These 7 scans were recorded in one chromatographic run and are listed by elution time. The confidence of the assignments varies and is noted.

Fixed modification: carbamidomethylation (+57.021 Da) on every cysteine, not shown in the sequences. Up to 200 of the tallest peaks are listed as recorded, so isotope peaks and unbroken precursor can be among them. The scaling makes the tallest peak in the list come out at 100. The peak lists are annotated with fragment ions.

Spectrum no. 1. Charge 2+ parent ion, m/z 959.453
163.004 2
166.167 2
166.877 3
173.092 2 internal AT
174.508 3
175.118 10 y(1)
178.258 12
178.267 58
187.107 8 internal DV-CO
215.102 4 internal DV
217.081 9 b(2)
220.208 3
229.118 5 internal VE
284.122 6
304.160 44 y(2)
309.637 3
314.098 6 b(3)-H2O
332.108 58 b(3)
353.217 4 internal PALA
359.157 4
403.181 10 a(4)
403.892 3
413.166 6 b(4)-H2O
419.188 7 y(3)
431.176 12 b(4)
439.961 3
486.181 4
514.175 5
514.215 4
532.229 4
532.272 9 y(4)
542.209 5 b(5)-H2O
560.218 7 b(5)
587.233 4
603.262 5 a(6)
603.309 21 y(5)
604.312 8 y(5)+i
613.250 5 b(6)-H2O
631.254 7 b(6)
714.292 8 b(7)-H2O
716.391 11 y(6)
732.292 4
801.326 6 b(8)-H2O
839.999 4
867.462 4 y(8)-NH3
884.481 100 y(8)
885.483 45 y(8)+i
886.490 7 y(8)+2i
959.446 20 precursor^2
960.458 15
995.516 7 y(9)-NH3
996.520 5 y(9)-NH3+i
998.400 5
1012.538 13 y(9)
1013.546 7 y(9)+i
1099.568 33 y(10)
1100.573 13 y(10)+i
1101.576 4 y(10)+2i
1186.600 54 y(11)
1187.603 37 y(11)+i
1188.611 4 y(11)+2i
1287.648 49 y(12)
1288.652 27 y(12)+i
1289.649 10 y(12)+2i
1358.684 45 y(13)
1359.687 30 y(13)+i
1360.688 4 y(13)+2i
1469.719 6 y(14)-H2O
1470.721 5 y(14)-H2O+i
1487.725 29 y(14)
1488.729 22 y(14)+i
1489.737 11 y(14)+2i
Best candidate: TDDVEATSSQPALALDER - 99%

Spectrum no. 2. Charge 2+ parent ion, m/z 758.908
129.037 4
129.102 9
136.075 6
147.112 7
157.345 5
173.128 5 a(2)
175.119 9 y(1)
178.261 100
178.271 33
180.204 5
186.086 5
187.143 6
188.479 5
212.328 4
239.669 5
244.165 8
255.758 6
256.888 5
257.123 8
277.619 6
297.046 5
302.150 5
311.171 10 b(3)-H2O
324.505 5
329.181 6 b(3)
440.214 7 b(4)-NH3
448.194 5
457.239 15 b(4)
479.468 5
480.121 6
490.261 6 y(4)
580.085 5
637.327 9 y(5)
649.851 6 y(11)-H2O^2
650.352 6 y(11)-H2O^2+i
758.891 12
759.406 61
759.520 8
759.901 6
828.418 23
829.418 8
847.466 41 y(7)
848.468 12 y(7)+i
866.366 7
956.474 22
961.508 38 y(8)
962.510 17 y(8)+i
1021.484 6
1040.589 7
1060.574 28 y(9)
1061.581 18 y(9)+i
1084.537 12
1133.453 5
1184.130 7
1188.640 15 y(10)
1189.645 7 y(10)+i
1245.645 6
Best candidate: VTQQVNPIFSEVR - 99%

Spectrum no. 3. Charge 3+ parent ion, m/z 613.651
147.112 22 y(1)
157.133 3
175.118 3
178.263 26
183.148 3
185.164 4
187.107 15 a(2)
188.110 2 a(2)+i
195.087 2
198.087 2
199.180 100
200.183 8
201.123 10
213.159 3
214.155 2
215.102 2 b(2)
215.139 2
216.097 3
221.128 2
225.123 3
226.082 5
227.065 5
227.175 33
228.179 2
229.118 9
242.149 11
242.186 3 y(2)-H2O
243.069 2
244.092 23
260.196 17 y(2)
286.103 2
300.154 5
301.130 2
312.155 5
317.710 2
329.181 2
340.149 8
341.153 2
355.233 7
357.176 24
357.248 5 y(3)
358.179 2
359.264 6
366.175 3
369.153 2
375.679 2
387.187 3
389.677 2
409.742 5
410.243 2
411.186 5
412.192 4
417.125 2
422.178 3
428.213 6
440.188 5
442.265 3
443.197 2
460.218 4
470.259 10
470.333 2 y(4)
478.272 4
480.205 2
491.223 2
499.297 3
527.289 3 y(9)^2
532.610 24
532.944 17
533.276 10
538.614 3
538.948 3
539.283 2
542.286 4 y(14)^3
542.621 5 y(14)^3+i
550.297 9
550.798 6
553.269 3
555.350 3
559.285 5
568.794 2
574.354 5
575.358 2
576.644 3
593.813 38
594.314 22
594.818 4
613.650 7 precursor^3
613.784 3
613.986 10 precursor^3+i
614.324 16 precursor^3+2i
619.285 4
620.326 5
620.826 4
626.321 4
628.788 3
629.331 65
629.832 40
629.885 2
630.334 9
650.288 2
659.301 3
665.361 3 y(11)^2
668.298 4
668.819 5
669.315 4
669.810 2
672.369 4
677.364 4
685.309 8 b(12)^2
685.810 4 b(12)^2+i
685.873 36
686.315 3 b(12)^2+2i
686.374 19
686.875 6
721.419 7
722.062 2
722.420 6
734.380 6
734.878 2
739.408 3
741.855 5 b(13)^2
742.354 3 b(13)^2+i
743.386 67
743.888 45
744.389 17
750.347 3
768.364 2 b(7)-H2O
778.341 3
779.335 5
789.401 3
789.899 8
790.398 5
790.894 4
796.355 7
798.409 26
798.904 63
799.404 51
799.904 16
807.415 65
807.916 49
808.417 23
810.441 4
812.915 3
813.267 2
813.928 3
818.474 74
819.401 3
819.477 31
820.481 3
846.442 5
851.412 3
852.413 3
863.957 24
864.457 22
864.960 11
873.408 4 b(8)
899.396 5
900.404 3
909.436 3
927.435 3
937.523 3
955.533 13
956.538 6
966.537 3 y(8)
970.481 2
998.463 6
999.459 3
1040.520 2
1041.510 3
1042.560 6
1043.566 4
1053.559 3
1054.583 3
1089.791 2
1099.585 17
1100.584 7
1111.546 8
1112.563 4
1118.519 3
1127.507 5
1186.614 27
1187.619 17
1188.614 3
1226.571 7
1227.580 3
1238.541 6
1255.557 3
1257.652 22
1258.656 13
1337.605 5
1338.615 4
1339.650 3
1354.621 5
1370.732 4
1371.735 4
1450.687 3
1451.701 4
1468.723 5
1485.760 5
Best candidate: DVTGHYISPFHDIPLK - 90%
Apparently also in the isolation window: ILQDIASGSHPFSQVLK/3 at m/z 614.00, with b(2) 227.175, b(3) 355.233, y(3) 359.264, b(4) 470.259, y(5) 574.354, y(6) 721.419, y(7) 818.474, y(8) 955.533, y(9) 1042.560, y(10) 1099.585, y(11) 1186.614, y(12) 1257.652, y(13) 1370.732, y(14) 1485.760

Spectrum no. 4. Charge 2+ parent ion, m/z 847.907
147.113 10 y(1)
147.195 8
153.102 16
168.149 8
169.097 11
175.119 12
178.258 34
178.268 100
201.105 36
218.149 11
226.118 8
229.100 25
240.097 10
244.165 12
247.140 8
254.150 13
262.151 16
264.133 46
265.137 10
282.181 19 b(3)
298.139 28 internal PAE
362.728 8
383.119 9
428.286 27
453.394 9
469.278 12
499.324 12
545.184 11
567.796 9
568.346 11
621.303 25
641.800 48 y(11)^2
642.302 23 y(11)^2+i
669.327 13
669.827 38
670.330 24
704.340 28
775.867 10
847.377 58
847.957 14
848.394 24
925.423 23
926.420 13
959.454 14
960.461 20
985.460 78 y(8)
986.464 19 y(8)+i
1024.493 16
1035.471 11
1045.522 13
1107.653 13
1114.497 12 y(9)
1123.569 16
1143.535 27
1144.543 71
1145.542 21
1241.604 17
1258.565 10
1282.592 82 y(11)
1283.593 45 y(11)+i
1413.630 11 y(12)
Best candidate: LAPMPAEPFDNTTYK - 90%

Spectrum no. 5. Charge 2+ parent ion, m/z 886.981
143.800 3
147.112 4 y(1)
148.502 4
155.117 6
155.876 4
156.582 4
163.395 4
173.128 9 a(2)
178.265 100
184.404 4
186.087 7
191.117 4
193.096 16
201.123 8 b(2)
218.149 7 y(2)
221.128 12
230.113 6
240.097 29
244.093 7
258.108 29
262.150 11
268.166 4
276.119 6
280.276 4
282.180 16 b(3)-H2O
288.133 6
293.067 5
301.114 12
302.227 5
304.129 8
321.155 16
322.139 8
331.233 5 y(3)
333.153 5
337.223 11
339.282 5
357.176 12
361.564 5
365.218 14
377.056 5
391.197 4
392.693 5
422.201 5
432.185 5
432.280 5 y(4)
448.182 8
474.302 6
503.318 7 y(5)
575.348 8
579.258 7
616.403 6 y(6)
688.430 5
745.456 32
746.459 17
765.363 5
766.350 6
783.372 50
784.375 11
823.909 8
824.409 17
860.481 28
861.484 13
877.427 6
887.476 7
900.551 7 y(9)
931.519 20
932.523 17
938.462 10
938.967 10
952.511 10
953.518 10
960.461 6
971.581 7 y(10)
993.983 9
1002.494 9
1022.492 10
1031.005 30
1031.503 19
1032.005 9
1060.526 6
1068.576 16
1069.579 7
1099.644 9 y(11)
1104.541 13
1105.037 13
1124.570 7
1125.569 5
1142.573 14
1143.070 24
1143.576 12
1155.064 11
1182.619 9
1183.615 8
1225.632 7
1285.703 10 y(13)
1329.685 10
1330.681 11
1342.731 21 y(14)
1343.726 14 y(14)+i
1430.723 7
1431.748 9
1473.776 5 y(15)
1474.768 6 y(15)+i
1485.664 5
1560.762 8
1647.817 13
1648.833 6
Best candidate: ISVMGGEQAANVLATIAK - 90%

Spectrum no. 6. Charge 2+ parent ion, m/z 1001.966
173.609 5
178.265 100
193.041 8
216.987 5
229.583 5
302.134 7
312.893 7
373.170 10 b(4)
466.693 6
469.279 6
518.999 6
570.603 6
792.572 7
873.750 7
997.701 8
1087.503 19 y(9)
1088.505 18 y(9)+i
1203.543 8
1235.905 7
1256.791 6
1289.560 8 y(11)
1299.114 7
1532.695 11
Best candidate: AVSDVLESDPYFGFEEAK - 60%

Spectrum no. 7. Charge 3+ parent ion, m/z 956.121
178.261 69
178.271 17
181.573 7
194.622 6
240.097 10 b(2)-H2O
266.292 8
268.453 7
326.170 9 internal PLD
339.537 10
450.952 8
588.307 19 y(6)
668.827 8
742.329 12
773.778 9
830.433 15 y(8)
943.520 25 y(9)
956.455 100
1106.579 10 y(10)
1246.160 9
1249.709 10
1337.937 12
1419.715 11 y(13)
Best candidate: EQPLDEEMKEAFQNAYLELGGLGER - 60%

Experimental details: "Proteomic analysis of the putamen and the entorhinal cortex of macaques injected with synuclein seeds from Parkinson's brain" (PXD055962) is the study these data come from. The sample was digested using trypsin. Setup: Orbitrap Fusion Lumos, HCD.